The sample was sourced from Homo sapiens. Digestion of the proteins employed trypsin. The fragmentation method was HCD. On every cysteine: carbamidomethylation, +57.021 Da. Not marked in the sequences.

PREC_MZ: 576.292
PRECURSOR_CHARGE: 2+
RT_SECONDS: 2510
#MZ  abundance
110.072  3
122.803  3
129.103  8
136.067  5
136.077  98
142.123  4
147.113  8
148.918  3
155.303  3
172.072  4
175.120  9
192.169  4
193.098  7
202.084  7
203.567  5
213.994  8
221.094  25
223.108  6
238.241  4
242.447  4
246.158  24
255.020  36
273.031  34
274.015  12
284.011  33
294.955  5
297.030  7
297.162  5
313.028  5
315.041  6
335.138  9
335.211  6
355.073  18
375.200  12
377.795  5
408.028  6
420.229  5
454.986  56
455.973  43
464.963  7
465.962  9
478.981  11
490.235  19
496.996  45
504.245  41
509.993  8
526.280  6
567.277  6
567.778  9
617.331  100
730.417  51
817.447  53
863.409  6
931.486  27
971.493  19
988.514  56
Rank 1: YGNSLLEEAR
How sure: 0.99
PTMs: none; Bond coverage: 9 of 9; Protein match: Protein fantom (RPGRIP1L, Q68CZ1); Residues: 196-205; Species: Homo sapiens; Measured neutral mass: 1150.569 Da; Residues whose order the peaks leave open: none
Peak identities: 175.120 (y1 +R); 246.158 (y2 +A); 375.200 (y3 +E); 504.245 (y4 +E); 617.331 (y5 +L); 730.417 (y6 +L); 817.447 (y7 +S); 931.486 (y8 +N); 988.514 (y9 +G); 221.094 (b2 +YG); 335.138 (b3 +N); 971.493 (y9-NH3); 193.098 (a2); 567.778 (precursor-NH3++); 172.072 (internal-GN); 202.084 (internal-NS); 136.077 (imm. Y)